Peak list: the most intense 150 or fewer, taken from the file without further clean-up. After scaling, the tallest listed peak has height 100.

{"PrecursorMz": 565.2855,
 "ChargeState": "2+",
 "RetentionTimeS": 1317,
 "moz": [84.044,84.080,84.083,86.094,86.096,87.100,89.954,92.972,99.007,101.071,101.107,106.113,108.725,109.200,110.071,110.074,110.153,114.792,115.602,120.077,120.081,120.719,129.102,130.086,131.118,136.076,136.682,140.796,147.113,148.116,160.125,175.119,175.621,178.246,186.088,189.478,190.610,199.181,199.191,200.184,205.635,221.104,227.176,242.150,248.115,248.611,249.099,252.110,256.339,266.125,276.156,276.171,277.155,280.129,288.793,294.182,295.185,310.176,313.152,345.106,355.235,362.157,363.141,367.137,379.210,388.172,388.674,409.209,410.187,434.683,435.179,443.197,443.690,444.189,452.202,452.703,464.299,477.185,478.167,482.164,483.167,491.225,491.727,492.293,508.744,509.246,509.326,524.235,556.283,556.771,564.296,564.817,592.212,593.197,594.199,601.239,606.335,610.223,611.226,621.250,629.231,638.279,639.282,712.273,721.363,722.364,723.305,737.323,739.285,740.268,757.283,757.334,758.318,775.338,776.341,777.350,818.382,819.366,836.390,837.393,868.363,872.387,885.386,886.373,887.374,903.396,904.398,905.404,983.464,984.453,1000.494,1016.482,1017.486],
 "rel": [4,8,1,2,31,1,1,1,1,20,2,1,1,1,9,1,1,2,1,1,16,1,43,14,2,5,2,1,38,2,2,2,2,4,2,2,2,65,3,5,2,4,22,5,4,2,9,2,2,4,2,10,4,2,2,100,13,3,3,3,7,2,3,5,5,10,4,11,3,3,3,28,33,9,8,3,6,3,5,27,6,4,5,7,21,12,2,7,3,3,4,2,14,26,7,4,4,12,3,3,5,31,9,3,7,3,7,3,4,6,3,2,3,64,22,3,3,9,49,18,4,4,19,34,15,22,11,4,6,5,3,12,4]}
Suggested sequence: LLQHNDDFK (99%)
Modified residues: none | Elemental formula: C50H76N14O16 | Calculated monoisotopic mass: 1128.5564 Da | Explained intensity: 81% | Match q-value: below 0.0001 | Protein match: Aspartate-semialdehyde dehydrogenase (asd, A0AAD1BHK0) | Residues: 68-76
Assigned peaks: 84.044 -> Imm-Q-NH3, 84.080 -> Imm-K-NH3, 86.096 -> Imm-L/I, 87.100 -> Imm-L/I isotope, 101.071 -> Imm-Q, 101.107 -> Imm-K, 110.071 -> Imm-H, 120.081 -> Imm-F, 129.102 -> y1-H2O, 130.086 -> y1-NH3, 147.113 -> y1, 148.116 -> y1 isotope, 199.181 -> a2, 200.184 -> a2 isotope, 227.176 -> b2, 242.150 -> int(LQ), 252.110 -> int(HN), 266.125 -> int(QH), 276.171 -> y2-H2O, 277.155 -> y2-NH3, 294.182 -> y2, 295.185 -> y2 isotope, 345.106 -> int(NDD), 355.235 -> b3, 367.137 -> int(HND), 379.210 -> int(LQH), 388.172 -> y6 2+, 388.674 -> y6 2+ isotope, 409.209 -> y3, 410.187 -> b7-NH3 2+, 443.197 -> y7-H2O 2+, 443.690 -> y7-NH3 2+, 444.189 -> y7-NH3 2+ isotope, 452.202 -> y7 2+, 452.703 -> y7 2+ isotope, 464.299 -> a4, 482.164 -> int(HNDD), 483.167 -> int(HNDD) isotope, 492.293 -> b4, 508.744 -> y8 2+, 509.246 -> y8 2+ isotope, 524.235 -> y4, 556.283 -> parent-H2O 2+, 556.771 -> parent-NH3 2+, 606.335 -> b5, 621.250 -> y5-NH3, 638.279 -> y5, 639.282 -> y5 isotope, 721.363 -> b6, 722.364 -> b6 isotope, 757.334 -> y6-H2O, 758.318 -> y6-NH3, 775.338 -> y6, 776.341 -> y6 isotope, 777.350 -> y6 2nd isotope, 818.382 -> b7-H2O, 819.366 -> b7-NH3, 836.390 -> b7, 837.393 -> b7 isotope, 885.386 -> y7-H2O, 886.373 -> y7-NH3, 887.374 -> y7-NH3 isotope, 903.396 -> y7, 904.398 -> y7 isotope, 905.404 -> y7 2nd isotope, 983.464 -> b8, 1016.482 -> y8, 1017.486 -> y8 isotope

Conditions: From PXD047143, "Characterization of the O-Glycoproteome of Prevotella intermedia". The sample under study is from Prevotella intermedia ATCC 25611 = DSM 20706. Conditions of this sample: strain: ATCC 25611. The digestion used trypsin. Instrument: Orbitrap Fusion Lumos.